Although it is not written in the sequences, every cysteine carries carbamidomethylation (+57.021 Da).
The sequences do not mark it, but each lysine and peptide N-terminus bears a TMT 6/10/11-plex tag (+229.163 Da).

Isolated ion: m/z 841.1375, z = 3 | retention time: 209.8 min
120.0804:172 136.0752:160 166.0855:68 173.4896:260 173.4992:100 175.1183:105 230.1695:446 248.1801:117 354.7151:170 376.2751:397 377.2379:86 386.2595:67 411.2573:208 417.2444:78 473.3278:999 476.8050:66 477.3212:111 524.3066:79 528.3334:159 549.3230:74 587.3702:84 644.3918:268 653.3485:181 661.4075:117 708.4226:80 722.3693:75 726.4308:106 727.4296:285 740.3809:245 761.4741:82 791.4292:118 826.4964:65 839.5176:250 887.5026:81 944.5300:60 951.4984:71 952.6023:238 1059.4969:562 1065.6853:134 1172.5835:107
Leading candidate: IGQPTLLLYVDAGPETM[Oxidation]TK, probability 90%
Modifications: oxidation on M17
Chemical formula: C108[13C]8H191N23[15N]2O34S
Monoisotopic mass: 2520.3915 Da
Explained intensity: 34%
Backbone bonds with an ion: 8 of 18
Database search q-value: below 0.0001
Residues the ladder does not order: I1-Q3, P4-T5, Y9-G13, P14-M17
Labelled peaks:
m/z 230.17: intact tag
m/z 376.28: y_1+
m/z 839.52: b_6+
m/z 952.60: b_7+
m/z 136.08: Y immonium
m/z 528.33: b_3+
m/z 1065.69: b_8+
m/z 661.41: y_4-CH4SO+
m/z 477.32: y_2+
m/z 726.43: b_5+
m/z 887.50: y_6-CH4SO+
m/z 708.42: b_5-H2O+
m/z 951.50: y_6+
m/z 944.53: y_7-CH4SO+

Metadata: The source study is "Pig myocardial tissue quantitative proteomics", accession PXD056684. Organism of origin: Sus scrofa domesticus. Experimental condition: strain: Large White; material: myocardial tissue. Proteins were digested with trypsin. Setup: Orbitrap Fusion, HCD.